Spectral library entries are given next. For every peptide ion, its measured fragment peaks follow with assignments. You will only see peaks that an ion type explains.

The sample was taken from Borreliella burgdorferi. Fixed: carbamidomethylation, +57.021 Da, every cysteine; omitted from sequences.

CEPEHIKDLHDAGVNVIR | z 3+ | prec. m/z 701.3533
843.47 100 = y8
728.44 79 = y7
262.09 61 = a2
110.07 42 = Imm-H
657.41 37 = y6
1336.73 35 = y12
906.99 32 = y16(2+)
980.53 31 = y9
290.08 30 = b2
1208.64 29 = y11
364.16 29 = internal PEH
490.77 28 = y9(2+)
1093.61 23 = y10
251.15 20 = internal HI
175.12 20 = y1
793.94 19 = y14(2+)
223.16 18 = internal HI-CO
605.33 16 = internal PEHIK
133.04 15 = a1
494.27 15 = internal HIKD
668.87 15 = y12(2+)
501.32 14 = y4
547.31 13 = y10(2+)
1009.44 12 = b8
1449.81 11 = y13
725.41 11 = y13(2+)
720.37 10 = internal PEHIKD
605.00 10 = y16(3+)
653.23 9 = b5
253.09 9 = internal HD
267.11 8 = internal EH
477.25 8 = internal PEHI
227.10 8 = internal EP
600.38 7 = y5
199.11 7 = internal EP-CO
366.18 7 = internal DLH
272.07 6 = b2-H2O
858.46 5 = y15(2+)
Estimated confidence: firm